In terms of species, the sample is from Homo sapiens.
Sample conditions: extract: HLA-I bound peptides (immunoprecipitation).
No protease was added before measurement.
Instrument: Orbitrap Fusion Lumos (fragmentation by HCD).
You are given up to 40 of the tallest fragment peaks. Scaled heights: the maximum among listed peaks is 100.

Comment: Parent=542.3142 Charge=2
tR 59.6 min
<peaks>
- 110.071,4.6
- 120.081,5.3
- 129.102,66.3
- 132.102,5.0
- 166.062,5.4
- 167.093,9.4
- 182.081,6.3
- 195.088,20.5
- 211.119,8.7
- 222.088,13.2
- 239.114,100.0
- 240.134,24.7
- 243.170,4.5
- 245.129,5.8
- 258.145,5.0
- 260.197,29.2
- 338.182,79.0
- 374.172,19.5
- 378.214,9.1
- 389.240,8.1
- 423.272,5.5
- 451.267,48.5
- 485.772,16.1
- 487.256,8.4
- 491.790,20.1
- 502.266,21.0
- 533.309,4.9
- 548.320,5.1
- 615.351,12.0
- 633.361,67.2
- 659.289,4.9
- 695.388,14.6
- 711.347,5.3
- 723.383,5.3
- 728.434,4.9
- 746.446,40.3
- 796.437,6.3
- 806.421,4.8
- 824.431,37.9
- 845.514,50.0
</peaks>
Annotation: 132.102: y1 +I | 260.197: y2 +K | 389.240: y3 +E | 633.361: y5 +PF | 746.446: y6 +L | 845.514: y7 +V | 491.790: y8++ +H | 239.114: b2 +TH | 338.182: b3 +V | 451.267: b4 +L | 548.320: b5 +P | 695.388: b6 +F | 824.431: b7 +E | 243.170: y2-NH3 | 615.351: y5-H2O | 728.434: y6-H2O | 806.421: b7-H2O | 211.119: a2 | 423.272: a4 | 796.437: a7 | 533.309: prec-H2O++ | 240.134: internal EK-H2O | 245.129: internal PF | 258.145: internal EK | 374.172: internal PFE | 487.256: internal LPFE | 502.266: internal PFEK | 110.071: immonium H | 120.081: immonium F
Match: THVLPFEKI
Match probability: 99%
Mods: none | Calculated monoisotopic mass: 1082.6124 Da | Precursor error: +1.3 ppm | Cleavages seen: 8 of 8 | Order not shown by the fragments: none